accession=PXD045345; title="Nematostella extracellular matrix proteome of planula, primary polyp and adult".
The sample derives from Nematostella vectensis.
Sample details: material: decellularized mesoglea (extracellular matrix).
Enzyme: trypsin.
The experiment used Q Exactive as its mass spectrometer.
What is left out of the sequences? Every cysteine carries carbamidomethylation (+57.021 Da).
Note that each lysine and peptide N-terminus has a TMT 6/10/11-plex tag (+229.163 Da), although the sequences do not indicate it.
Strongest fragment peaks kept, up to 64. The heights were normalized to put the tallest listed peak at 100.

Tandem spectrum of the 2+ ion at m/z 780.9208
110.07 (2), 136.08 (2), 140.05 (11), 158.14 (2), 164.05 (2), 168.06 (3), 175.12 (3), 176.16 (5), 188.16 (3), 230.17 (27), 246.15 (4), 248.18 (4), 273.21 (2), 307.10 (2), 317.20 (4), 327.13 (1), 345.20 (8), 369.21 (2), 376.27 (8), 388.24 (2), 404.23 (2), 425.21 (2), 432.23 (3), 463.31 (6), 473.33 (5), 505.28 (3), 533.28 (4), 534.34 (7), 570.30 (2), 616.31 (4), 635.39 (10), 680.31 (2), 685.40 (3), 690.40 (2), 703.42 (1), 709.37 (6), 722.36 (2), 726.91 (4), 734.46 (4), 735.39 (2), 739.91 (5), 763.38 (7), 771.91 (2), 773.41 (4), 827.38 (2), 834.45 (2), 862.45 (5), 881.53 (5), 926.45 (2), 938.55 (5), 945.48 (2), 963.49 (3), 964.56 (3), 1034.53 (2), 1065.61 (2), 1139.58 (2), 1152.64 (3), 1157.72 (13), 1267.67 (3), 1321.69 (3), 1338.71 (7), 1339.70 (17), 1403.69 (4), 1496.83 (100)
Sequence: DSTM[+15.9949]FVTASK (very high, 99%)
Mods: oxidation on M4
Elemental formula: C62[13C]8H115N13[15N]2O22S
Calculated mass: 1559.8271 Da
Explained intensity: 34%
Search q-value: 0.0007
Protein's organism: Nematostella vectensis
Measured neutral mass: 1559.827 Da
What each peak is: whole tag 230.17, a1+ 317.20, b1+ 345.20, y1+ 376.27, a2+ 404.23, b2+ 432.23, y2+ 463.31, a3+ 505.28, b3+ 533.28, y3+ 534.34, b4-CH4SO+ 616.31, y4+ 635.39, b4+ 680.31, y5+ 734.46, b5-CH4SO+ 763.38, p-H2O++ 771.91, b5+ 827.38, b6-CH4SO+ 862.45, y6+ 881.53, b6+ 926.45, b7-CH4SO+ 963.49, y7-CH4SO+ 964.56, b8-CH4SO+ 1034.53, y8-CH4SO+ 1065.61, y9-CH4SO+ 1152.64